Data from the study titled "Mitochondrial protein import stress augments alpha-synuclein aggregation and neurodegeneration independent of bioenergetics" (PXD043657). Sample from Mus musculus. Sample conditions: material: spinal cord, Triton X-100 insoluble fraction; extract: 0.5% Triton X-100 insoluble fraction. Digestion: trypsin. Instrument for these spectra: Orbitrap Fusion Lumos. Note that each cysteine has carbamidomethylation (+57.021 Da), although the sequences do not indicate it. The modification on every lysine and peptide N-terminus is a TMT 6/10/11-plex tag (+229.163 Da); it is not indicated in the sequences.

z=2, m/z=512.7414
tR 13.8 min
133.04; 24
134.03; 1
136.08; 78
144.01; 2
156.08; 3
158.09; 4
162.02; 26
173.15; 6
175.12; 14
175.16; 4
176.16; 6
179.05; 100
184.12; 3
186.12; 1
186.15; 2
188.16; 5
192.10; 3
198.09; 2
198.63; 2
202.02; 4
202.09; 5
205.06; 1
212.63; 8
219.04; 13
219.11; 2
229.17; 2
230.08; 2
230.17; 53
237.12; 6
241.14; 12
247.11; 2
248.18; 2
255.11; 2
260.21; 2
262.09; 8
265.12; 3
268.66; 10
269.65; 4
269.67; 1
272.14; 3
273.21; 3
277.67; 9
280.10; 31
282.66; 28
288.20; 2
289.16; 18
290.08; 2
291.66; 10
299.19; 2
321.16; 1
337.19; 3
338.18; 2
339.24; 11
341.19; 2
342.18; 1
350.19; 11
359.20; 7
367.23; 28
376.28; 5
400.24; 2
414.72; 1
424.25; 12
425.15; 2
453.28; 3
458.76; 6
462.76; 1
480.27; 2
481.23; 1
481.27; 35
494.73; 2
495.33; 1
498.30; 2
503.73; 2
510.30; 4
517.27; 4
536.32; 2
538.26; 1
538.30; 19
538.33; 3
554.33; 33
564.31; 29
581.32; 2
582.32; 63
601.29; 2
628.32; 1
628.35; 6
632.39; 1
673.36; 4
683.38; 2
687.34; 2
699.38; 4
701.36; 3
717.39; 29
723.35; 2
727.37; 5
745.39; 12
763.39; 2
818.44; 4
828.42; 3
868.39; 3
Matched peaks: y1 +C = 179.05, y2 +T = 280.10, b1 +H = 367.23, b2 +G = 424.25, b3 +G = 481.27, b4 +T = 582.32, b4 2+ = 291.66, b5 +Y = 745.39, y2-H2O = 262.09, y3-H2O = 425.15, b4-H2O = 564.31, b4-H2O 2+ = 282.66, b5-H2O = 727.37, b6-H2O = 828.42, b6-H2O 2+ = 414.72, a1 = 339.24, a3 = 453.28, a4 = 554.33, a5 = 717.39, precursor-H2O 2+ = 503.73, int(TY-CO) = 237.12, int(TY-H2O) = 247.11, int(TY) = 265.12, C(cam) immonium = 133.04, Y immonium = 136.08, tag ion = 230.17
Candidate: HGGTYTC (confident)
Error: +3.5 ppm
Backbone bonds with an ion: 6 of 6
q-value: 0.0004
From protein: Contactin-2 (Cntn2, Q61330)
Location: 583-589
Neutral mass: 1023.468 Da
Order not fixed by the main ion series: none